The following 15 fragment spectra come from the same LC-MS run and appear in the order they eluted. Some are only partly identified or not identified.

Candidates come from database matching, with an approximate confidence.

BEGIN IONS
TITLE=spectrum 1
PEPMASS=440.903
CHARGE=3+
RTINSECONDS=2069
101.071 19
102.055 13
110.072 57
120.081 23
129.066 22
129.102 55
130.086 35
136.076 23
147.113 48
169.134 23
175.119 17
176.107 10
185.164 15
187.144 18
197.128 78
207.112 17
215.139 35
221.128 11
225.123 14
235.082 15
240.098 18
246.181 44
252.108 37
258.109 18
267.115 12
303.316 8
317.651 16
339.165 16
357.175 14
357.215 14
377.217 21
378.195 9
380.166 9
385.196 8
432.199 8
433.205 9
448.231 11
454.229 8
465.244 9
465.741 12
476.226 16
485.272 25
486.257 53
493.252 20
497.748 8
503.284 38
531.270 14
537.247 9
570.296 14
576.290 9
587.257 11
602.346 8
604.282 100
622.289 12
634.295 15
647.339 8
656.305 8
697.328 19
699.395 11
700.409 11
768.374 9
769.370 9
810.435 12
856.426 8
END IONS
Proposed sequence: EINHQPVQEVK (confidence 99%)
Ion assignments:
101.071  imm(Q)
102.055  a1
110.072  imm(H)
129.102  y1-H2O
130.086  y1-NH3
147.113  y1
169.134  PV-CO internal
197.128  PV internal
215.139  a2
225.123  b2-H2O
240.098  QE-H2O internal
246.181  y2
252.108  NH internal
258.109  QE internal
339.165  b3-H2O
357.175  b3
357.215  y3-H2O
380.166  NHQ internal
454.229  PVQE internal
476.226  b4-H2O
485.272  y4-H2O
486.257  y4-NH3
493.252  INHQ internal
503.284  y4
531.270  y9-NH3(2+)
602.346  y5
604.282  b5-H2O
622.289  b5
699.395  y6
810.435  y7-NH3

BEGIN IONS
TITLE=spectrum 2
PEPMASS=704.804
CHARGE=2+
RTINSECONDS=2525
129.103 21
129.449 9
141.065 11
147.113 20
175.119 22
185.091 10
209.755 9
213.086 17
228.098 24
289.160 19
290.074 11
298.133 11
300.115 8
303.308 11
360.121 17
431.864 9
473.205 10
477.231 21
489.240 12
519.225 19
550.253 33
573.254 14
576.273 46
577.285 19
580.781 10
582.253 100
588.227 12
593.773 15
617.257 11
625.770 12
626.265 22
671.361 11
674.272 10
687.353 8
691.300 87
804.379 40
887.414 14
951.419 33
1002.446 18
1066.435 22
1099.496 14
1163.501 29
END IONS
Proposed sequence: GTSPDM[Oxidation]IDSAENR (confidence 99%)
Ion assignments:
141.065  b2-H2O
175.119  y1
185.091  SP internal
213.086  PD internal
228.098  b3-H2O
289.160  y2
360.121  PDM[Oxidation] internal
473.205  PDM[Oxidation]I internal
489.240  y4
550.253  y10-CH4SO(2+)
573.254  y10-H2O(2+)
576.273  y5
582.253  y10(2+)
593.773  y11-CH4SO(2+)
617.257  y11-NH3(2+)
625.770  y11(2+)
674.272  y6-NH3
691.300  y6
804.379  y7
887.414  y8-CH4SO
951.419  y8
1002.446  y9-CH4SO
1066.435  y9
1099.496  y10-CH4SO
1163.501  y10

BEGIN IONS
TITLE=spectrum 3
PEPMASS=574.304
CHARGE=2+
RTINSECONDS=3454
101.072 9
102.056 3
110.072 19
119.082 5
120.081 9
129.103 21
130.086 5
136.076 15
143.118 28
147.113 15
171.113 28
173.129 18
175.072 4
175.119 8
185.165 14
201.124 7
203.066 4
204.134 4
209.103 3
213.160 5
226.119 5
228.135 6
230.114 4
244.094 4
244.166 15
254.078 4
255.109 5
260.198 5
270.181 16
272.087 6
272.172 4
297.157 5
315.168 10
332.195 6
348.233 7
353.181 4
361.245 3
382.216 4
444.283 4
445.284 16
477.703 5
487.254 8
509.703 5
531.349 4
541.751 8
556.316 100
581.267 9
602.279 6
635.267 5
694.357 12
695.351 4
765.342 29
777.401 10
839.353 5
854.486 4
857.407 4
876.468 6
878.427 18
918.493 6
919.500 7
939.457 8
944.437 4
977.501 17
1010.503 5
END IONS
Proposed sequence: AVVIYDNEPK (confidence 99%)
Ion assignments:
102.056  imm(E)
129.103  y1-H2O
130.086  y1-NH3
136.076  imm(Y)
143.118  a2
147.113  y1
171.113  b2
244.166  y2
270.181  b3
487.254  y4
602.279  y5
765.342  y6
878.427  y7
977.501  y8

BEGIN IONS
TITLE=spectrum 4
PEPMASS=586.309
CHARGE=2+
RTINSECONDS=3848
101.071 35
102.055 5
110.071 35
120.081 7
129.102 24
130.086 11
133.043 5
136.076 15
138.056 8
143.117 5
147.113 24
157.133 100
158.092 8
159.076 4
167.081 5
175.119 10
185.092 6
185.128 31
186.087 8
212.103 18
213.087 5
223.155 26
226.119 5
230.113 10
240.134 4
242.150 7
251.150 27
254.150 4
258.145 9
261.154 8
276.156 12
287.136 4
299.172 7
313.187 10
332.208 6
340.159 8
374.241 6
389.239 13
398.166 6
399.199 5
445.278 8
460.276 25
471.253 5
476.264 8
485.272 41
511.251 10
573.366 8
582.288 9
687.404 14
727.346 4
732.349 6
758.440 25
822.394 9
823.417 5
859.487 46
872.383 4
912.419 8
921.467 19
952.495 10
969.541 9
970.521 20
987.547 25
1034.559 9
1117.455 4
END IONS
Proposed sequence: HLVFDDANIK (confidence 99%)
Ion assignments:
110.071  imm(H)
120.081  imm(F)
129.102  y1-H2O
130.086  y1-NH3
147.113  y1
223.155  a2
251.150  b2
299.172  ANI internal
332.208  b3-H2O
374.241  y3
445.278  y4
727.346  b6
822.394  y7
912.419  b8
921.467  y8
1034.559  y9

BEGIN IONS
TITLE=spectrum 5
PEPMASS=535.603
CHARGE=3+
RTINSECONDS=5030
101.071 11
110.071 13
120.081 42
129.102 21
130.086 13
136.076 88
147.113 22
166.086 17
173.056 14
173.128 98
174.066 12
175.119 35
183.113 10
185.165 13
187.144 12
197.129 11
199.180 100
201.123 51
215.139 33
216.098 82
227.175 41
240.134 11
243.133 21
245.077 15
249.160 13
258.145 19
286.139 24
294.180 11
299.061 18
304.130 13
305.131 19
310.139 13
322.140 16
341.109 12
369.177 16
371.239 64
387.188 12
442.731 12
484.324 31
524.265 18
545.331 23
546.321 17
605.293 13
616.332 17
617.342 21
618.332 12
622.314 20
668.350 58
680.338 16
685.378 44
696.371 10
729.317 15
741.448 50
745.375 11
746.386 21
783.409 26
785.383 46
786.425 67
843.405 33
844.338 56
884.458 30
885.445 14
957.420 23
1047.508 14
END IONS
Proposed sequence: SLEDIYTSAHEAIR (confidence 85%)
Ion assignments:
110.071  imm(H)
136.076  imm(Y)
173.128  a2
175.119  y1
183.113  b2-H2O
201.123  b2
442.731  y8(2+)
524.265  y9(2+)
696.371  y6
783.409  y7
884.458  y8
1047.508  y9

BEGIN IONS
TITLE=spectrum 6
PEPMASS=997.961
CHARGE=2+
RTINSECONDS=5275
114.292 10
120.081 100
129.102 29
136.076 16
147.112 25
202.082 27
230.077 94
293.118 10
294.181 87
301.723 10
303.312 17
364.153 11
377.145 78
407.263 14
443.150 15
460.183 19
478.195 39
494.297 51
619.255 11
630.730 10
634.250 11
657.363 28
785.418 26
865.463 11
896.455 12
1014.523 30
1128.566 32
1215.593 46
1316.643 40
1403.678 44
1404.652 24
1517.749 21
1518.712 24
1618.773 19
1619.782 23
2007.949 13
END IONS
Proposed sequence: NDFTNSTSNTQQYSIFK (confidence 99%)
Ion assignments:
120.081  imm(F)
129.102  y1-H2O
136.076  imm(Y)
147.112  y1
202.082  a2
230.077  b2
294.181  y2
377.145  b3
407.263  y3
460.183  b4-H2O
478.195  b4
494.297  y4
657.363  y5
785.418  y6
896.455  y7-NH3
1014.523  y8
1128.566  y9
1215.593  y10
1316.643  y11
1403.678  y12
1618.773  y14
1619.782  y14 M+1

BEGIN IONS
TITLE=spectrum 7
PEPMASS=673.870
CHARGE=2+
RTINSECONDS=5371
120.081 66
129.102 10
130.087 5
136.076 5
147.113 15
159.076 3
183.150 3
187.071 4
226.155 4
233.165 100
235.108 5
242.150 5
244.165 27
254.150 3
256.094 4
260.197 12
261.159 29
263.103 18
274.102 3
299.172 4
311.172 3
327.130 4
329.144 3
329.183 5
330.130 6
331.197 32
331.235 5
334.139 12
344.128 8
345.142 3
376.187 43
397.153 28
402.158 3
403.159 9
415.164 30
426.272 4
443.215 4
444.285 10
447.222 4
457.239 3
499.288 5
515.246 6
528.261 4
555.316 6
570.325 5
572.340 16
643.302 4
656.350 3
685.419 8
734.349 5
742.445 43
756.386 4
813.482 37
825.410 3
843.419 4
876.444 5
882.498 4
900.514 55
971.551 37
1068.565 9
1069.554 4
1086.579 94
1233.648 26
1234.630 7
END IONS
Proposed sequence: IFDASAGIQLSPK (confidence 99%)
Ion assignments:
120.081  imm(F)
129.102  y1-H2O
130.087  y1-NH3
147.113  y1
159.076  AS internal
187.071  DA internal
226.155  y2-H2O
233.165  a2
235.108  FD-CO internal
242.150  IQ internal
244.165  y2
256.094  DAS-H2O internal
261.159  b2
263.103  FD internal
274.102  DAS internal
299.172  GIQ internal
311.172  QLS-H2O internal
329.183  QLS internal
331.197  y3
334.139  FDA internal
345.142  DASA internal
376.187  b3
426.272  y4-H2O
444.285  y4
447.222  b4
555.316  y5-NH3
572.340  y5
685.419  y6
742.445  y7
813.482  y8
882.498  y9-H2O
900.514  y9
971.551  y10
1068.565  y11-H2O
1069.554  y11-NH3
1086.579  y11
1233.648  y12

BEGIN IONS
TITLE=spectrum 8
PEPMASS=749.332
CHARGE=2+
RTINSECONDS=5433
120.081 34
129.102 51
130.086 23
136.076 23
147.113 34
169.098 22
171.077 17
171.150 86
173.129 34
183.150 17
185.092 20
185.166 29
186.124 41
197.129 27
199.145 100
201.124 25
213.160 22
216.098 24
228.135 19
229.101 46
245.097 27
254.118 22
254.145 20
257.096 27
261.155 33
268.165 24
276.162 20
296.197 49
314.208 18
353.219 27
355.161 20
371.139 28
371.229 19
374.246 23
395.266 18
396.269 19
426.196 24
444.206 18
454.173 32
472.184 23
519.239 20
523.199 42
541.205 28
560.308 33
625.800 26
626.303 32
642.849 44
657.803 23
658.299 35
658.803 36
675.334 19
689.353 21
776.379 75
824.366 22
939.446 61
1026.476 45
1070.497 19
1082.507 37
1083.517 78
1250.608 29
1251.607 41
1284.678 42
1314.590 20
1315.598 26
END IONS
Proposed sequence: C[Pyro-carbamidomethyl]INTSYSEGELNK (confidence 75%)
Ion assignments:
129.102  y1-H2O
130.086  y1-NH3
136.076  imm(Y)
147.113  y1
229.101  a2
257.096  b2
261.155  y2
371.139  b3
374.246  y3
454.173  b4-H2O
472.184  b4
541.205  b5-H2O
560.308  y5
689.353  y6
776.379  y7
939.446  y8
1026.476  y9

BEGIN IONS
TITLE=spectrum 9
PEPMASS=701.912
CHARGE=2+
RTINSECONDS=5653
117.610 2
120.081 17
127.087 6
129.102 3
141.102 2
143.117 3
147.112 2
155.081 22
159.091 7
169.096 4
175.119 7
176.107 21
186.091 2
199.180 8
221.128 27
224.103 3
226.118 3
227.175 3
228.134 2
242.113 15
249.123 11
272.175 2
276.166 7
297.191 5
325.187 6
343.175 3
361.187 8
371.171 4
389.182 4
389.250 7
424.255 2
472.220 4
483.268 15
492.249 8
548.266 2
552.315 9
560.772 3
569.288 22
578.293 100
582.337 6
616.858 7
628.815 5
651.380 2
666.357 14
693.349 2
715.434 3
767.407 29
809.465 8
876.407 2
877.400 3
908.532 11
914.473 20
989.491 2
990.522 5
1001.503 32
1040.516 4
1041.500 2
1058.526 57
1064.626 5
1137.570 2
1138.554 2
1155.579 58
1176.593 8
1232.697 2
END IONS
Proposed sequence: GIPAGVVNIVPGPGR (confidence 80%)
Ion assignments:
143.117  a2
175.119  y1
483.268  y5
582.337  y6
616.858  y13(2+)
809.465  y8
908.532  y9
1064.626  y11

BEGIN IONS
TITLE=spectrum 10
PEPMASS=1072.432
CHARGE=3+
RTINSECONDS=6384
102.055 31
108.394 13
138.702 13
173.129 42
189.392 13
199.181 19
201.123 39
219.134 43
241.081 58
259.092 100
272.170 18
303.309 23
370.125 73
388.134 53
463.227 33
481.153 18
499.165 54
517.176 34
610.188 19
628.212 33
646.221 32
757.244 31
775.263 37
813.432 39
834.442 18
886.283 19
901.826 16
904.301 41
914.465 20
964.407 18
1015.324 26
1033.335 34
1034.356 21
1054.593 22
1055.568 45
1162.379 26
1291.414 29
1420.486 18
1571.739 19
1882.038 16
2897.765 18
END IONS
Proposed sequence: EEEEEEEEEEEEEEEETPLHDPIASIS (confidence 90%)
Ion assignments:
102.055  a1
201.123  y2-H2O
219.134  y2
241.081  b2-H2O
259.092  b2
370.125  b3-H2O
388.134  b3
463.227  PLHD internal
499.165  b4-H2O
517.176  b4
628.212  b5-H2O
646.221  b5
757.244  b6-H2O
775.263  b6
886.283  b7-H2O
904.301  b7
1015.324  b8-H2O
1033.335  b8
1162.379  b9
1291.414  b10
1420.486  b11

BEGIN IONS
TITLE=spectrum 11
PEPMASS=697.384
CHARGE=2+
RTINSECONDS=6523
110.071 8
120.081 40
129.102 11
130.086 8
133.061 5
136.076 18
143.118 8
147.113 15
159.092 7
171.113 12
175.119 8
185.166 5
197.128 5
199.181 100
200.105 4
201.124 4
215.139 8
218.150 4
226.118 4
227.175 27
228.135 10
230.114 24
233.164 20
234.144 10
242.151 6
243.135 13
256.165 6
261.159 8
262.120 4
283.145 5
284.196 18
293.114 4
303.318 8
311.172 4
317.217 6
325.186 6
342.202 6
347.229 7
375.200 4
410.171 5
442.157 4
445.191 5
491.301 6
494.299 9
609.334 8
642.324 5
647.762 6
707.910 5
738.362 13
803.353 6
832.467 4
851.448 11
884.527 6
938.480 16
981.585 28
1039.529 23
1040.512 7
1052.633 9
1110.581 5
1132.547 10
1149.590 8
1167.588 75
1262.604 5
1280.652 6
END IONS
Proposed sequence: IIGATSIEDFISK (confidence 99%)
Ion assignments:
120.081  imm(F)
129.102  y1-H2O
130.086  y1-NH3
143.118  IG-CO internal
147.113  y1
171.113  IG internal
199.181  a2
201.124  SI internal
215.139  IE-CO internal
227.175  b2
230.114  GAT internal
233.164  FI-CO internal
234.144  y2
242.151  IGA internal
243.135  IE internal
261.159  FI internal
284.196  b3
347.229  y3
445.191  SIED internal
494.299  y4
738.362  y6
851.448  y7
938.480  y8
1039.529  y9
1167.588  y11

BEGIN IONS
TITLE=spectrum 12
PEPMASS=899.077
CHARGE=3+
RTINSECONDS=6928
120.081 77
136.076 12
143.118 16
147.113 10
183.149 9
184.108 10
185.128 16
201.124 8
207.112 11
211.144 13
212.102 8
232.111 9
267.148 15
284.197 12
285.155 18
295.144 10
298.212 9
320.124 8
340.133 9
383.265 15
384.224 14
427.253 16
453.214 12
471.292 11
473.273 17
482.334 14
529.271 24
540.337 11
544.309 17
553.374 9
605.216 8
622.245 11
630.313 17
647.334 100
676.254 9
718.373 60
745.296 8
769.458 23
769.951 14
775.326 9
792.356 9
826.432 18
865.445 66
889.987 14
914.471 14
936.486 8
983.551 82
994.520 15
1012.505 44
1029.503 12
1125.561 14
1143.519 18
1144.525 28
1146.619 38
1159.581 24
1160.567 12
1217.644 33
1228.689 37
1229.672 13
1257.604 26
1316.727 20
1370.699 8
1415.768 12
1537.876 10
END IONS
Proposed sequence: AYSDNAAVLDSENDAFFFAPNSTTK (confidence 90%)
Ion assignments:
120.081  imm(F)
136.076  imm(Y)
147.113  y1
207.112  a2
284.197  AVL internal
605.216  b6-NH3
622.245  b6
630.313  y6-NH3
647.334  y6
676.254  b7-NH3
718.373  y7
775.326  b8-NH3
792.356  b8
865.445  y8
1012.505  y9
1159.581  y10

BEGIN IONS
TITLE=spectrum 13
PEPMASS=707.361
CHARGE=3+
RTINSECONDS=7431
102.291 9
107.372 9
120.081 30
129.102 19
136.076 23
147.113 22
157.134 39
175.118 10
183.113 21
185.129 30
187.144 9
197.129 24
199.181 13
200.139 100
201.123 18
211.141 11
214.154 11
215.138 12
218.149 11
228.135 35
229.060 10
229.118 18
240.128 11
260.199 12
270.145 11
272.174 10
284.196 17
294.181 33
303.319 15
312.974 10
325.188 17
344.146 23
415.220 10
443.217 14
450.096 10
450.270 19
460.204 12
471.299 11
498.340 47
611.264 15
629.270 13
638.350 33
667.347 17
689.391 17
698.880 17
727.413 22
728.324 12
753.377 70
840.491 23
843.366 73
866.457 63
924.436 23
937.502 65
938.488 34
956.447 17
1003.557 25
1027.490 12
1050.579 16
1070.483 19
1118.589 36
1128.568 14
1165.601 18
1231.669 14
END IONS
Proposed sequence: NLPWGSSNVDIAIDSTGVFK (confidence 99%)
Ion assignments:
120.081  imm(F)
129.102  y1-H2O
147.113  y1
197.129  y3(2+)
200.139  a2
228.135  b2
294.181  y2
325.188  b3
450.270  y4
629.270  PWGSSN internal
638.350  y6
753.377  y7
866.457  y8
937.502  y9
1050.579  y10
1070.483  b10
1165.601  y11

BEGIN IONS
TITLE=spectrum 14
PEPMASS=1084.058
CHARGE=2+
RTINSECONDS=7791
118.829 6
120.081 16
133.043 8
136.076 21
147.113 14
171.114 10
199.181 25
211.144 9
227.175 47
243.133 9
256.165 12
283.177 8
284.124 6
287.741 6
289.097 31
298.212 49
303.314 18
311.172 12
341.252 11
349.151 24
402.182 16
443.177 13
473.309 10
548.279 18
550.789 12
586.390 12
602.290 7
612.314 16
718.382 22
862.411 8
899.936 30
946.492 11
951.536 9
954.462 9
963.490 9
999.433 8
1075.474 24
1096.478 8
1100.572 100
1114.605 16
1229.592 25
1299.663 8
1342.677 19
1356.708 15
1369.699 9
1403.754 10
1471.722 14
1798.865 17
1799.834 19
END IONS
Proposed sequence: LLAAPTEDGGQYSMFLNLVK (confidence 99%)
Ion assignments:
120.081  imm(F)
136.076  imm(Y)
147.113  y1
199.181  a2
227.175  b2
256.165  LAA internal
298.212  b3
341.252  y3-H2O
349.151  GQY internal
443.177  PTED internal
473.309  y4
586.390  y5
899.936  y16(2+)
951.536  y8
1114.605  y9
1299.663  y11
1356.708  y12
1471.722  y13
1798.865  y16

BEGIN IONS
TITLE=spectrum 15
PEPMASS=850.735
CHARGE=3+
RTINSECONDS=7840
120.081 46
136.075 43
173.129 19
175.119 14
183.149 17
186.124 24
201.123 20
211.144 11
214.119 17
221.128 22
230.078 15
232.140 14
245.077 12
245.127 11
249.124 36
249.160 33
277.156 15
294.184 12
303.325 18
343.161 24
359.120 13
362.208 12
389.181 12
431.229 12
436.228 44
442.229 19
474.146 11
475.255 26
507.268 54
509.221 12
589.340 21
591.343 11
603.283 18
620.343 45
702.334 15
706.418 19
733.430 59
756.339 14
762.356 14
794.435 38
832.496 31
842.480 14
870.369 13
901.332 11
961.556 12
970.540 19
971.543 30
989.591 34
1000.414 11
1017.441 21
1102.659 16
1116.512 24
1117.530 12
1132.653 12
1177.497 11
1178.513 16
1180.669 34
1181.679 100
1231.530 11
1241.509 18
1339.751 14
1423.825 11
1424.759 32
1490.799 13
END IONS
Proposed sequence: VPNDGC[Carbamidomethyl]LNFVDENDEVLLAGFGR (confidence 99%)
Ion assignments:
120.081  imm(F)
175.119  y1
232.140  y2
359.120  DEN internal
436.228  y4
474.146  DEND internal
507.268  y5
620.343  y6
733.430  y7
756.339  b7
832.496  y8
870.369  b8
961.556  y9
1000.414  b9-NH3
1017.441  b9
1116.512  b10
1231.530  b11

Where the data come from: Enzyme used for proteolysis: trypsin. Peptide fragmentation: HCD.